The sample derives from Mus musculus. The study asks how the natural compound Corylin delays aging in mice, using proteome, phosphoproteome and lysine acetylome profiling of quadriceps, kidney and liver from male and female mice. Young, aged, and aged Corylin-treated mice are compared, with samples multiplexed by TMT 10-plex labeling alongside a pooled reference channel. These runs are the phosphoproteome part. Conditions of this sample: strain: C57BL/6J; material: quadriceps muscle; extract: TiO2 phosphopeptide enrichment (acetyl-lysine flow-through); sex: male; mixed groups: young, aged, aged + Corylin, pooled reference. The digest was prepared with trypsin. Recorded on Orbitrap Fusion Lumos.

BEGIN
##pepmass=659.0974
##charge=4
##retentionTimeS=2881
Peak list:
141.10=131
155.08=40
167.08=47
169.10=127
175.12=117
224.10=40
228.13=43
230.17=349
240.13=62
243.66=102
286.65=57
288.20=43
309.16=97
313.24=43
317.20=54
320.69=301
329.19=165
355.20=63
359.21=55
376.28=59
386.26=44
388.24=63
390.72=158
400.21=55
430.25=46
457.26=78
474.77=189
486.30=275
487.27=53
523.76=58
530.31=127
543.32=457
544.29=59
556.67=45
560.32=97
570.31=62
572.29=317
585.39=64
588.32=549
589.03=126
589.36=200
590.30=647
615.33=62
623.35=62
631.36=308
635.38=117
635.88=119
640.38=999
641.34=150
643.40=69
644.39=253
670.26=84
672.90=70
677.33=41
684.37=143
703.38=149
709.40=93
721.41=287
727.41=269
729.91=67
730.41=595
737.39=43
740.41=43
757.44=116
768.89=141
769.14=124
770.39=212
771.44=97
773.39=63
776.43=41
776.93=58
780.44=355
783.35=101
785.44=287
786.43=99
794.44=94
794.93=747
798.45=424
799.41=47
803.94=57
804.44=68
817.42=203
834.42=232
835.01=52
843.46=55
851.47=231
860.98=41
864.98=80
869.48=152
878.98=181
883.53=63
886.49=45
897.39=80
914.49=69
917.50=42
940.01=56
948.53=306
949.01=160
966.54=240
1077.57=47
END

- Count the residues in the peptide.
  A total of 21 residues.

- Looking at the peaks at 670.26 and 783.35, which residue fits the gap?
  The gap is 113.09, which matches leucine or isoleucine (L/I), residue mass 113.08.

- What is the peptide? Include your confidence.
  - (tmt)-SAS(ph)DINLK(tmt)GDQPAASPGPTLR | 85%
- (tmt)-SASDINLK(tmt)GDQPAAS(ph)PGPTLR | 10%

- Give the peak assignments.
  141.10  int PA-CO
155.08  int PG
169.10  int PA
175.12  y1
228.13  int IN
230.17  whole tag
240.13  int PAA
243.66  y4++
288.20  y2
317.20  b1
320.69  y6++
355.20  y7-H2O++
388.24  b2
390.72  y8-H2O++
457.26  b3-H3PO4
474.77  y10-H2O++
486.30  y4
530.31  int K(tmt)GD
543.32  y5
572.29  b4-H3PO4
585.39  int NLK(tmt)
623.35  y6-NH3
635.38  b8-H3PO4++
635.88  b8-H3PO4++ isotope
640.38  y6
643.40  int LK(tmt)GD
670.26  b4
684.37  b8++
709.40  y7-H2O
721.41  b10-H3PO4++
727.41  y7
770.39  b10++
780.44  y8-H2O
783.35  b5
785.44  b11-H3PO4++
798.45  y8
799.41  b6-H3PO4
803.94  y14-NH3++
804.44  y14-NH3++ isotope
834.42  b11++
851.47  y9-H2O
869.48  y9
897.39  b6
917.50  y16-NH3++
948.53  y10-H2O
966.54  y10
1077.57  y11-NH3

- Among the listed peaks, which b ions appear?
  b1, b2, b4, b5, b6, b8, b10 and b11.

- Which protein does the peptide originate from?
  SH3 and multiple ankyrin repeat domains protein 3 (Shank3, Q4ACU6), residues 373 to 393.

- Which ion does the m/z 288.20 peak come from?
  The ion y2 gives the peak at m/z 288.20; it corresponds to the last 2 residues (LR), charge 1+.